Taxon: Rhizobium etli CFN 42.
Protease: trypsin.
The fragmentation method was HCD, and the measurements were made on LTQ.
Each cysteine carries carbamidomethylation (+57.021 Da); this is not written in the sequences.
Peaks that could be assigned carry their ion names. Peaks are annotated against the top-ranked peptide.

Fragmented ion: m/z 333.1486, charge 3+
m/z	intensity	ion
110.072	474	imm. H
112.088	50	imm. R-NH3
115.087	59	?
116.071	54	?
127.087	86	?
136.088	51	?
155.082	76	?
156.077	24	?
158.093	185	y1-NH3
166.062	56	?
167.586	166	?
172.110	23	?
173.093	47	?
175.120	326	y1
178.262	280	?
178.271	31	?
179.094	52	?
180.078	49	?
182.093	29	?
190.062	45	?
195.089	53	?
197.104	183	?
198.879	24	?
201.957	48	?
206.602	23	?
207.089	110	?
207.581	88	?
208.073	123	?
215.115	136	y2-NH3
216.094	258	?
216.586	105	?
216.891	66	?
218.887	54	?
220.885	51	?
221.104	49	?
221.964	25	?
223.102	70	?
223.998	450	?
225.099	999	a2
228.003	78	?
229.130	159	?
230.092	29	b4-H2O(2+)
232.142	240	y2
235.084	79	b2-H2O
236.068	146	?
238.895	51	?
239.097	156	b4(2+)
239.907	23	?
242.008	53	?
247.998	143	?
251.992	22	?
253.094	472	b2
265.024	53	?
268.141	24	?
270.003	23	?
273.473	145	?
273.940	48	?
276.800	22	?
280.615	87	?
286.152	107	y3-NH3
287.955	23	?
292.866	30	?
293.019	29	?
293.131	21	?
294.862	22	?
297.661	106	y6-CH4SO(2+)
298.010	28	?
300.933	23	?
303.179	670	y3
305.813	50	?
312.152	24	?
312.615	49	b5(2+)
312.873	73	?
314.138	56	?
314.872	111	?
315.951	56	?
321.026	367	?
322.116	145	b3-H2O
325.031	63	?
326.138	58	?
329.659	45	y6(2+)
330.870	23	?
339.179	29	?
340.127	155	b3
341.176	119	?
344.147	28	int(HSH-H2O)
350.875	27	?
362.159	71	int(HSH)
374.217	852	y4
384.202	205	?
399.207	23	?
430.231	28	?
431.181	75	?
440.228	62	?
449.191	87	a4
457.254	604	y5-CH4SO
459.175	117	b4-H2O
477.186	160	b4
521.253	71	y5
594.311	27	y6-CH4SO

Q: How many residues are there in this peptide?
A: Number of residues: 9.

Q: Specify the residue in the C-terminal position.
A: Arginine, R.

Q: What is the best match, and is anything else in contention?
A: DHSHM(+15.99)AAGR (99%)

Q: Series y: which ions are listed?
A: y1, y2, y3, y4, y5 and y6.

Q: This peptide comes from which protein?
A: Cytokinin riboside 5'-monophosphate phosphoribohydrolase (RHE_CH01417, Q2KAB6), residues 22 to 30.

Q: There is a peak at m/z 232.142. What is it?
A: The annotation at m/z 232.142 is y2, which stands for the last 2 residues (GR), charge 1+.

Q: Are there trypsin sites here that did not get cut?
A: The peptide contains none.